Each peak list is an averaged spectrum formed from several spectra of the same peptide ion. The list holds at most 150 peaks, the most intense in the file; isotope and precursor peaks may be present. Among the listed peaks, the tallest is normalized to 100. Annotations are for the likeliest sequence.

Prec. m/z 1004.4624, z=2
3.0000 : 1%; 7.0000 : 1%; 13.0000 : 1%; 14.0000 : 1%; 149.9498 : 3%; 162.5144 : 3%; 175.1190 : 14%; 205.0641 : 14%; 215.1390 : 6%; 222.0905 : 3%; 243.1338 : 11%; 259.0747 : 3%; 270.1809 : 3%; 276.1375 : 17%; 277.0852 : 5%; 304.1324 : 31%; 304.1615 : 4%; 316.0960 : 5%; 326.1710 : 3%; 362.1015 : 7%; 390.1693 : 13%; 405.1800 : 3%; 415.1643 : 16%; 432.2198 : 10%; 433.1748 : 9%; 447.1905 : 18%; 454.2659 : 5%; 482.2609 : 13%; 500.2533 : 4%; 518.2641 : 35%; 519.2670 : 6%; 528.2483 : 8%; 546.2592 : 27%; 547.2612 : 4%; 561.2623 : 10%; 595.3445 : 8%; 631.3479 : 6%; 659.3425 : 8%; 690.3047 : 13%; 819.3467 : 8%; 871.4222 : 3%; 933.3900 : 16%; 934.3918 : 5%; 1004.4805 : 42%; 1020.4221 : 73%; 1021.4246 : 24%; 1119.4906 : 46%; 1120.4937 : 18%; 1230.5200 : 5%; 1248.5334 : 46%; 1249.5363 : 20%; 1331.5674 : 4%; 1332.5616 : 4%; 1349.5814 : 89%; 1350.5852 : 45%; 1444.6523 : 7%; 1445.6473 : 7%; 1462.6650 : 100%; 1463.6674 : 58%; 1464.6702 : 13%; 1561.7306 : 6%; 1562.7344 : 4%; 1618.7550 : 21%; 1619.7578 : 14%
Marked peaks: y12 = 1462.6650 | y11 = 1349.5814 | y8 = 1020.4221 | y12 isotope = 1463.6674 | y9 = 1119.4906 | y10 = 1248.5334 | y11 isotope = 1350.5852 | a5 = 518.2641 | internal M(ox)GV = 304.1324 | b5 = 546.2592 | y8 isotope = 1021.4246 | y14 = 1618.7550 | y10 isotope = 1249.5363 | y9 isotope = 1120.4937 | b4 = 447.1905 | y7 = 933.3900 | y1 = 175.1190 | internal M(ox)G = 205.0641 | y14 isotope = 1619.7578 | y12 2nd isotope = 1464.6702 | b3 = 390.1693 | y5 = 690.3047 | b5-64 = 482.2609 | b2 = 243.1338 | y3 = 432.2198 | y4 = 561.2623 | internal EM(ox)GV = 433.1748 | b6-64 = 595.3445 | y6 = 819.3467 | b6 = 659.3425 | b5-18 = 528.2483 | y12-18 = 1444.6523 | y12-18 isotope = 1445.6473 | y13 = 1561.7306 | a6 = 631.3479 | a2 = 215.1390 | a5 isotope = 519.2670 | internal EM(ox) = 277.0852 | y10-18 = 1230.5200 | y7 isotope = 934.3918 | b5 isotope = 547.2612 | y13 isotope = 1562.7344 | y11-17 = 1332.5616 | y2 = 304.1615 | y11-18 = 1331.5674 | internal EM(ox)-18 = 259.0747 | b8-18 = 871.4222 | b3-64 = 326.1710 | internal GVL = 270.1809
Ranked matches:
#1 LEM(ox)GVLTEVSNEEEQER (confidence 0.99)
Chemical formula: C81H134N22O35S; Calculated mass: 2006.9103 Da; Explained intensity: 89%; Cleavages seen: 15 of 16; Order not shown by the fragments: L1-E2

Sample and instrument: The sample analysed here came from Escherichia coli. Peptides were fragmented with HCD.